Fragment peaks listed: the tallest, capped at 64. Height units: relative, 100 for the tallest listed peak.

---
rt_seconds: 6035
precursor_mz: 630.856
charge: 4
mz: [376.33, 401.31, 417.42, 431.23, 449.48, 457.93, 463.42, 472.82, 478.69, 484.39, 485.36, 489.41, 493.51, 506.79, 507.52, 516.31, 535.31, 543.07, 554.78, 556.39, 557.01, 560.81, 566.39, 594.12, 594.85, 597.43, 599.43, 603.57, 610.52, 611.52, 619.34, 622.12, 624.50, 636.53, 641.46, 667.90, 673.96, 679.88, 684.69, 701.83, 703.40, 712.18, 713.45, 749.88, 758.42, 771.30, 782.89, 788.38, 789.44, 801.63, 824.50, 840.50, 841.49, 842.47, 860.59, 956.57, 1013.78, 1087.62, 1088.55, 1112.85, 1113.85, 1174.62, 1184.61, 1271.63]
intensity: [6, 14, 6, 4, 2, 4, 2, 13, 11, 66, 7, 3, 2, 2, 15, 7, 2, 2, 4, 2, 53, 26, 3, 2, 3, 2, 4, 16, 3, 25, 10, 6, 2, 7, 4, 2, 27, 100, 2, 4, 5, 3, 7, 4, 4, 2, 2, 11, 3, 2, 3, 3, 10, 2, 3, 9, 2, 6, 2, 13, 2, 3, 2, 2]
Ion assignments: y4 at 484.39, y5 +D at 599.43, y6 +N at 713.45, y7 +Q at 841.49, y8 +D at 956.57, y9 +M at 1087.62, y10 +S at 1174.62, y11 +P at 1271.63, y11^2 at 636.53, y15^2 at 860.59, b3 +(tmt)-K(tmt)VD at 801.63, b3^2 at 401.31, b4^2 +L at 457.93, b5 +V at 1013.78, b5^2 at 507.52, b6 +V at 1112.85, b6^2 at 557.01, b8^2 +HP at 673.96, b11^2 +SMD at 840.50, b11^3 at 560.81, b12^3 +Q at 603.57, b14^3 +ND at 679.88, y7-NH3 at 824.50, b9^3 or y8^2 at 478.69, y4 iso1 at 485.36, y7 iso1 at 842.47, y9 iso1 at 1088.55, b6 iso1 at 1113.85
Leading candidate: (tmt)-K(tmt)VDLVVHPSMDQNDPLVR (99%)
Chemical formula: C105[13C]8H188N28[15N]2O32S
Intensity explained: 72%
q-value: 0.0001
Protein: General transcription factor 3C polypeptide 1 (GTF3C1, Q12789)
Protein positions: 687-704
Protein's organism: Homo sapiens
Precursor neutral mass: 2519.395 Da
Residues the ladder does not order: K1-D3, P15-R18

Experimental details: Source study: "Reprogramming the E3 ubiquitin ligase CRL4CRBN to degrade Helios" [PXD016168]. Material from Homo sapiens was analysed. The sample: run type: fraction series; strain: Jurkat; material: cells; health: T-cell acute lymphoblastic leukemia cell line; time: 4 hours; tmt channels: vehicle (DMSO) x3, ALV1 1 µM, ALV2 1 µM; fraction: 17. Digested with trypsin. The instrument in this experiment was Orbitrap Fusion Lumos; ions were fragmented by CID. Fragment tolerance: 0.5 m/z.